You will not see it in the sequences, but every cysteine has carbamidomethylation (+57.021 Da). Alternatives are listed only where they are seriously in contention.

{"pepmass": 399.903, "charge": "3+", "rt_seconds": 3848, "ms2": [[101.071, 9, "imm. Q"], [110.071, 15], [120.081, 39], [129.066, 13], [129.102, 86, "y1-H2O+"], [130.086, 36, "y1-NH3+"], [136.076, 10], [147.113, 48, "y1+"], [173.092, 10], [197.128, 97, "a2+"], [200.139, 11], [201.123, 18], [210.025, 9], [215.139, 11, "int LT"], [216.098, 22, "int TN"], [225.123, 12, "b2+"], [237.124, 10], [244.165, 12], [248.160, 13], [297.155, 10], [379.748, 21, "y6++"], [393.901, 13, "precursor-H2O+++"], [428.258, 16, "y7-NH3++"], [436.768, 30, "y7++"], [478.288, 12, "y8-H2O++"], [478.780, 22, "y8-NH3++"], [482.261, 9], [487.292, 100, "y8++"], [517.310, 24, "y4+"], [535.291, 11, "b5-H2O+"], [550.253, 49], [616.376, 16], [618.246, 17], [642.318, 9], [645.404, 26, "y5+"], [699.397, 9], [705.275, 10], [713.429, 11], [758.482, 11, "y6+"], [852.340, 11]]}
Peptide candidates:
* (pyro)-QLTNLKDRVK	very high, 99%
Modifications: cyclisation to pyroglutamate on the N-terminus
Theoretical neutral mass: 1196.6877 Da
Bonds covered: 6 of 9
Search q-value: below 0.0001
Source protein: ERC protein 2 (ERC2, O15083)
Position in protein: 561-570
Organism: Homo sapiens

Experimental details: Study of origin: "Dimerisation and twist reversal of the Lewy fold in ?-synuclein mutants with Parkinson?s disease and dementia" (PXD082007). Sample organism: Homo sapiens. Sample conditions: material: brain; extract: sarkosyl-insoluble fraction; clinical group: Parkinson's disease; method: label-free LC-MS/MS, Q Exactive Plus. The proteins underwent trypsin digestion. Note that fragmentation was by HCD.